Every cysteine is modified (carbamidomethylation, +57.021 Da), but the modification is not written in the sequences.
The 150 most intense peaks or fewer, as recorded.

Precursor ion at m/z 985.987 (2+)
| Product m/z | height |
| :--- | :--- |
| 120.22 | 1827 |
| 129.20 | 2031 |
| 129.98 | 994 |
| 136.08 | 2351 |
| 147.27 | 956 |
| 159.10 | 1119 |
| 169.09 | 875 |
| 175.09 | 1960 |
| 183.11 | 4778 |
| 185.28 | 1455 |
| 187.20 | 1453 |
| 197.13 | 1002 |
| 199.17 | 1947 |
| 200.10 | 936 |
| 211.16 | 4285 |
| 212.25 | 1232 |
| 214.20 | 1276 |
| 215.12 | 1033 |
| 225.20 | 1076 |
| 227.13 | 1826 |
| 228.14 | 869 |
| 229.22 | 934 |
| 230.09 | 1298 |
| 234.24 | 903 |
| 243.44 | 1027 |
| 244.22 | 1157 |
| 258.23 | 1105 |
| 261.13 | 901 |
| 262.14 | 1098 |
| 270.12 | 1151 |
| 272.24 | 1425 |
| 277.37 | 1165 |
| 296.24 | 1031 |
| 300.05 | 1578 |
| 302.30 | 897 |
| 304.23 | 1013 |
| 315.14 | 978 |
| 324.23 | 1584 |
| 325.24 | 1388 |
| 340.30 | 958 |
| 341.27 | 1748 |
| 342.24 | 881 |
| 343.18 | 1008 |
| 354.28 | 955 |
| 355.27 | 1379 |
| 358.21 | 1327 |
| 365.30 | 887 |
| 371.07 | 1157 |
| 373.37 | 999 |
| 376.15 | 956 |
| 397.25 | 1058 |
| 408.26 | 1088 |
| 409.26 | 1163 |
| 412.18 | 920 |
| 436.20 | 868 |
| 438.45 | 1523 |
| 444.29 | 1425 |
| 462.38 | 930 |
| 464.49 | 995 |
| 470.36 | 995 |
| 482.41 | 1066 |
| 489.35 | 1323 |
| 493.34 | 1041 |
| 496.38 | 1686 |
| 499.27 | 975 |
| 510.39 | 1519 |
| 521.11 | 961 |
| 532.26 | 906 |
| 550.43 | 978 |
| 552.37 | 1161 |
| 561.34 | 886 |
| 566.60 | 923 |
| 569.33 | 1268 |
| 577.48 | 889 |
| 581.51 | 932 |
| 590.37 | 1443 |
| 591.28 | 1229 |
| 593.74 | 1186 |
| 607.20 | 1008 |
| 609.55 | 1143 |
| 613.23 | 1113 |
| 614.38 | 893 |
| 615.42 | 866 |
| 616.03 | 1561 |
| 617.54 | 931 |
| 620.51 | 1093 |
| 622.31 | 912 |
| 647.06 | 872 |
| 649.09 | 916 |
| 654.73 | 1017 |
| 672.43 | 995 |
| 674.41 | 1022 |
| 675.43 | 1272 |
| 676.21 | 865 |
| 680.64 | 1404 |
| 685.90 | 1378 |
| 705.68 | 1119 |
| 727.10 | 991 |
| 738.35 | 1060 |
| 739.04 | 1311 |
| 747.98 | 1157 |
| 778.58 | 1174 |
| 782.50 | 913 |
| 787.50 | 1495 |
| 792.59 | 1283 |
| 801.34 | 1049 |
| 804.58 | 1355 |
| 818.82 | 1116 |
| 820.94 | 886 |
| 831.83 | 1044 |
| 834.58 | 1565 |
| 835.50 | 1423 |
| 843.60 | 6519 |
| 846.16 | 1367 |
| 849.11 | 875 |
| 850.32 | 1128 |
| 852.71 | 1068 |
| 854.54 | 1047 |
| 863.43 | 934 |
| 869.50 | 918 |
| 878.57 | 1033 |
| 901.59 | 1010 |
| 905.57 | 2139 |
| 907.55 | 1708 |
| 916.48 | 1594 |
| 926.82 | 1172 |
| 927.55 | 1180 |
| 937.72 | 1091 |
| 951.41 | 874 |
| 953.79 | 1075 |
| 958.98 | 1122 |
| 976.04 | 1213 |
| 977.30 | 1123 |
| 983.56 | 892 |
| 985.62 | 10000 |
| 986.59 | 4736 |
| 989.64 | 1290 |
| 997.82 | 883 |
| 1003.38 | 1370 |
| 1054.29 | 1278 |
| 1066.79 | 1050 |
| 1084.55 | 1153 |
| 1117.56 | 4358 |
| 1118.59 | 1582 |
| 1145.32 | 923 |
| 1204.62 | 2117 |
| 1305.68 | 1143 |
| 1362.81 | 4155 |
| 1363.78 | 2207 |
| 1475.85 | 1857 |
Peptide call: EGVPIIGTSPDSIDTAENR
How sure: 99%
PTMs: none | Chemical formula: C82H135N23O33 | Calculated monoisotopic mass: 1969.9593 Da | Backbone bonds with an ion: 11 of 18 | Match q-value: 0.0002 | Observed mass: 1969.959 Da | Order not fixed by the main ion series: E1-G2, P4-I5, P10-D11, S12-D14, A16-N18
Assigned peaks:
843.60 → y16++
1117.56 → y10+
1362.81 → y13+
905.57 → y8+
1204.62 → y11+
175.09 → y1+
1475.85 → y14+
496.38 → b5+
1118.59 → y10+ isotope
187.20 → b2+
590.37 → y5+
272.24 → y2-NH3+
355.27 → a4+
489.35 → y4+
609.55 → b6+
1305.68 → y12+
977.30 → p-H2O++
159.10 → a2+
258.23 → a3+
854.54 → b9+
365.30 → b4-H2O+
169.09 → b2-H2O+

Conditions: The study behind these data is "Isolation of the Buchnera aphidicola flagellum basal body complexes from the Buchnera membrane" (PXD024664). Species of origin: Buchnera aphidicola str. APS (Acyrthosiphon pisum). Sample details: strain: APS (symbiont of Acyrthosiphon pisum); material: Buchnera cells isolated from pea aphids; host: Acyrthosiphon pisum line LSR1, 4th instar. Cleavage enzyme: trypsin. Measured on Orbitrap Fusion. MS2 resolution: low (0.5 m/z tolerance).